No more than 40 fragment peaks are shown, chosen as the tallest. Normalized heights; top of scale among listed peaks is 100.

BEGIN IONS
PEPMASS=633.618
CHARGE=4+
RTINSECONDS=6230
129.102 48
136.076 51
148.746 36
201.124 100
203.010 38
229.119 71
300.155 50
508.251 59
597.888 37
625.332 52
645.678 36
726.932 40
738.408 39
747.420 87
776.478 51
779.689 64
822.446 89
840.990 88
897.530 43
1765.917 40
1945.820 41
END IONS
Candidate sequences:
#1 DIAVIKRSGKVAALEELLQEHIV (prob. 90%)
Modified residues: none; Theoretical neutral mass: 2530.4483 Da; Share of listed intensity explained: 43%; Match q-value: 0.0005; From protein: glutamine--fructose-6-phosphate transaminase (isomerizing) (LOC113492741, A0A7E5VD55); Observed mass: 2530.443 Da; Stretches of unproven order: D1-I2, V4-E16, Q19-V23
Ions assigned: {"a2": 201.124, "b2": 229.119, "b3": 300.155, "internal LQEH": 508.251, "y5": 625.332, "y6": 738.408, "b16²⁺": 840.990, "b17²⁺": 897.530}

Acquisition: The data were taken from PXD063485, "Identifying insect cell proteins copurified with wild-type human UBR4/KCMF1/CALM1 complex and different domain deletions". Organism of origin: Trichoplusia ni. Experimental condition: strain: High Five cells; material: purified recombinant human UBR4/KCMF1/CALM1 complex with copurified insect proteins; extract: HisTrap affinity and size-exclusion purification. Protein digestion was performed with Asp-N. The instrument in this experiment was Orbitrap Exploris 480; ions were fragmented by HCD.